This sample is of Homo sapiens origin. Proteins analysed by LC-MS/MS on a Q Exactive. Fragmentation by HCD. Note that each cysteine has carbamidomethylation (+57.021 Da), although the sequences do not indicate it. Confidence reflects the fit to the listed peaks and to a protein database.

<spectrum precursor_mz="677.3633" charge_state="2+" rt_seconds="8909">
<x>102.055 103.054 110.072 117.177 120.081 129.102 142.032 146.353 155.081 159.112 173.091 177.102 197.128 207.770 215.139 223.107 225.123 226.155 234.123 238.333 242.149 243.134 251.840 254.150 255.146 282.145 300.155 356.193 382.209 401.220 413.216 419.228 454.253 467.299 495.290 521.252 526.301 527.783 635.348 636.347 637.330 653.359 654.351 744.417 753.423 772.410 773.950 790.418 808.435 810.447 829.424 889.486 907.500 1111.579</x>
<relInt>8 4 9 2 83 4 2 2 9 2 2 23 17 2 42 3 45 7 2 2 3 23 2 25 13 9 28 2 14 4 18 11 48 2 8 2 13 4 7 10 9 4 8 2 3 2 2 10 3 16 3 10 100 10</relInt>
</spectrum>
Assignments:
255.15  y2
356.19  y3
413.22  y4
526.30  y5
654.35  y6
753.42  y7
810.45  y8
907.50  y9
454.25  y9++
527.78  y10++
1111.58  y11
243.13  b2
300.16  b3
636.35  y6-H2O
637.33  y6-NH3
889.49  y9-H2O
225.12  b2-H2O
282.15  b3-H2O
102.06  a1
215.14  a2
155.08  internal-PG
242.15  internal-QI
254.15  internal-PGV
382.21  internal-PGVQ
401.22  internal-FPGV
495.29  internal-PGVQI
110.07  immonium H
120.08  immonium F
Interpretation: ELGFPGVQIGTHV
How sure: 99%
Mods: none
Formula: C62H96N16O18
Monoisotopic mass: 1352.7089 Da
Explained intensity: 82%
Source protein: 2-amino-3-carboxymuconate-6-semialdehyde decarboxylase (ACMSD, Q8TDX5)
Residues: 135-147
Organism: Homo sapiens
Measured neutral mass: 1352.712 Da
Residues the ladder does not order: E1-L2, H12-V13